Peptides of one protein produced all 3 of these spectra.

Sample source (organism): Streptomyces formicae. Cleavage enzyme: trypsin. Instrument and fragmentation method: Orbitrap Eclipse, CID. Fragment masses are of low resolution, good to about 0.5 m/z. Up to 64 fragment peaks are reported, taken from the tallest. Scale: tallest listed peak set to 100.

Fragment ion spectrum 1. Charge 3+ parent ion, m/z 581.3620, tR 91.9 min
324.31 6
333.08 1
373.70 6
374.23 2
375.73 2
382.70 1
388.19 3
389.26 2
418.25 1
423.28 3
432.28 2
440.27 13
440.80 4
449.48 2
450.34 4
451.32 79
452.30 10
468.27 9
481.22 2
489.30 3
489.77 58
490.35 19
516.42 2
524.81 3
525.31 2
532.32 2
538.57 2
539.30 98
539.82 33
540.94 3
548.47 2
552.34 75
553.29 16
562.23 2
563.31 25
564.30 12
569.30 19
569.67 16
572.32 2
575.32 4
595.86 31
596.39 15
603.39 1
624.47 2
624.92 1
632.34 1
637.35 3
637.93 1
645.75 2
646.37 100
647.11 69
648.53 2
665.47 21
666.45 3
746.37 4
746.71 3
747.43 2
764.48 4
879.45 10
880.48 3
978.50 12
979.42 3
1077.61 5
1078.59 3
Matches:
#1 (+304.21)-LANFEVVLTK(+304.21) 0.99
Peak annotations: 451.32 (y1 +K(+304.21)) | 552.34 (y2 +T) | 665.47 (y3 +L) | 764.48 (y4 +V) | 432.28 (y5^2 +V) | 418.25 (b1 +(+304.21)-L) | 489.30 (b2 +A) | 603.39 (b3 +N) | 879.45 (b5 +FE) | 440.27 (b5^2) | 978.50 (b6 +V) | 489.77 (b6^2) | 1077.61 (b7 +V) | 539.30 (b7^2) | 595.86 (b8^2 +L) | 646.37 (b9^2 +T) | 423.28 (y5-H2O^2) | 637.35 (b9-H2O^2) | 452.30 (y1 13C) | 553.29 (y2 13C) | 666.45 (y3 13C) | 880.48 (b5 13C) | 979.42 (b6 13C) | 1078.59 (b7 13C)

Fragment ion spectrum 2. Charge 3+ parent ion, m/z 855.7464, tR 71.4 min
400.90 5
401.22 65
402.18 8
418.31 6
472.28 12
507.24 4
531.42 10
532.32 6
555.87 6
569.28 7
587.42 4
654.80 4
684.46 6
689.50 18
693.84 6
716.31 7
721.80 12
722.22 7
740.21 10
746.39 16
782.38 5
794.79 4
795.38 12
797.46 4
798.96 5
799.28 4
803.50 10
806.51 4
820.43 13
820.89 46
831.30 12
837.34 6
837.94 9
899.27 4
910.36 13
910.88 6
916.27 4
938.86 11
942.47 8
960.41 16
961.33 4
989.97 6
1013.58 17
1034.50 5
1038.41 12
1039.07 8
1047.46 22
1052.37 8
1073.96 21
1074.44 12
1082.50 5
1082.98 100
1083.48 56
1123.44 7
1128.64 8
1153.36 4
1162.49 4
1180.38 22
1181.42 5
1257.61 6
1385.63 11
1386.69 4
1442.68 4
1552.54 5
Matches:
#1 (+304.21)-LLGTGPGLDEQGYEDEDAPER 0.99
Peak annotations: 401.22 (y3 +PER) | 472.28 (y4 +A) | 587.42 (y5 +D) | 716.31 (y6 +E) | 831.30 (y7 +D) | 960.41 (y8 +E) | 1123.44 (y9 +Y) | 1180.38 (y10 +G) | 654.80 (y11^2 +Q) | 1552.54 (y13 +DE) | 910.36 (y16^2 +PGL) | 938.86 (y17^2 +G) | 1074.44 (y20^2 +LGT) | 418.31 (b1 +(+304.21)-L) | 531.42 (b2 +L) | 689.50 (b4 +GT) | 746.39 (b5 +G) | 1013.58 (b8 +PGL) | 1128.64 (b9 +D) | 1257.61 (b10 +E) | 1385.63 (b11 +Q) | 1442.68 (b12 +G) | 721.80 (b12^2) | 803.50 (b13^2 +Y) | 1047.46 (b17^2) | 1082.98 (b18^2 +A) | 569.28 (y5-H2O) | 942.47 (y8-H2O) | 1162.49 (y10-H2O) | 684.46 (b11-H2O^2) | 1038.41 (b17-H2O^2) | 1073.96 (b18-H2O^2) | 402.18 (y3 13C) | 961.33 (y8 13C) | 1181.42 (y10 13C) | 1386.69 (b11 13C)

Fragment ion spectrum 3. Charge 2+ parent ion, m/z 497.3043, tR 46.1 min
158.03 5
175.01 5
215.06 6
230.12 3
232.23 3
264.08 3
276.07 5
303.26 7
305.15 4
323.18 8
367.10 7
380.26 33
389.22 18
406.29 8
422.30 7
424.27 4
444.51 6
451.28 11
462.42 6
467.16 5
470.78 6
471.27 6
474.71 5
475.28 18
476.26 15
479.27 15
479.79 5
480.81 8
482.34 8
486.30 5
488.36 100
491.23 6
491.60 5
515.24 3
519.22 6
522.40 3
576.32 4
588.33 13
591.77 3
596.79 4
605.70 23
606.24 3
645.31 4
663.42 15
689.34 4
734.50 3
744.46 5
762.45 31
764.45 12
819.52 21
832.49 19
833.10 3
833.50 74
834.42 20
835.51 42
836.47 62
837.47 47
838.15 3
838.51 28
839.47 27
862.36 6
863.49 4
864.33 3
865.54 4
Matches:
#1 (+304.21)-TLGSVGR 0.99
Peak annotations: 232.23 (y2 +GR) | 475.28 (y5 +GSV) | 588.33 (y6 +L) | 406.29 (b1 +(+304.21)-T) | 576.32 (b3 +LG) | 663.42 (b4 +S) | 762.45 (b5 +V) | 819.52 (b6 +G) | 744.46 (b5-H2O) | 734.50 (a5) | 488.36 (prec-H2O^2)

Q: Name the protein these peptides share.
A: Cell division initiation protein (KY5_5750, A0A291QGS6).

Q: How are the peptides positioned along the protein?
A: LANFEVVLTK (123-132), TLGSVGR (133-139), LLGTGPGLDEQGYEDEDAPER (144-164).

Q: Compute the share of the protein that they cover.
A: Coverage: 38 of 369 residues, 10%.